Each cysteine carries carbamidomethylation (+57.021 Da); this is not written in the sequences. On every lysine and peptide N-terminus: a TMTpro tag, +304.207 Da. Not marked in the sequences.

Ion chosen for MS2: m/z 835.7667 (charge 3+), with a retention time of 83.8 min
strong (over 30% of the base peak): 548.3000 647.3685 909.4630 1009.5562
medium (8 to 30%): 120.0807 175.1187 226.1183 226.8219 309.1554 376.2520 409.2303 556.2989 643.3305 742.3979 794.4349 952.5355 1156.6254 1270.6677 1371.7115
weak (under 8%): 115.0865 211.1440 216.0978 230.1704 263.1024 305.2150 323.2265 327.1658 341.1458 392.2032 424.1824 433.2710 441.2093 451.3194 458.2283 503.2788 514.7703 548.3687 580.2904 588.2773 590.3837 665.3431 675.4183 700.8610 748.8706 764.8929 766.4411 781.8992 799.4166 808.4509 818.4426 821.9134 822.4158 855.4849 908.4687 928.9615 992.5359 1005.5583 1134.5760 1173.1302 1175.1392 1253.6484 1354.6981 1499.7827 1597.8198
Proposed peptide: AGDVFDPQTNFGPLVSFPHR
Certainty: near certain
Formula: C109[13C]7H170N28[15N]2O32; Theoretical neutral mass: 2504.2773 Da; Error: +0.4 ppm; Explained intensity: 79%; Bond coverage: 18 of 19; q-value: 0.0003; Neutral mass: 2504.278 Da; Order not fixed by the main ion series: P18-H19
Matched peaks: [(120.0807, "Imm-F"), (175.1187, "y1"), (211.1440, "internal PL"), (216.0978, "internal TN"), (226.1183, "internal PQ"), (263.1024, "internal FD"), (305.2150, "intact tag"), (309.1554, "internal PQT-18"), (327.1658, "internal PQT"), (341.1458, "internal DPQ"), (376.2520, "b1"), (392.2032, "y3-17"), (409.2303, "y3"), (433.2710, "b2"), (441.2093, "internal PQTN"), (548.3000, "b3"), (556.2989, "y4"), (588.2773, "internal PQTNF"), (643.3305, "y5"), (647.3685, "b4"), (742.3979, "y6"), (766.4411, "a5"), (794.4349, "b5"), (855.4849, "y7"), (909.4630, "b6"), (952.5355, "y8"), (992.5359, "y9-17"), (1009.5562, "y9"), (1134.5760, "b8"), (1156.6254, "y10"), (1253.6484, "y11-17"), (1270.6677, "y11"), (1354.6981, "y12-17"), (1371.7115, "y12"), (1499.7827, "y13")]

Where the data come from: The proteins were cleaved with trypsin. Mass spectrometer: Orbitrap Fusion Lumos.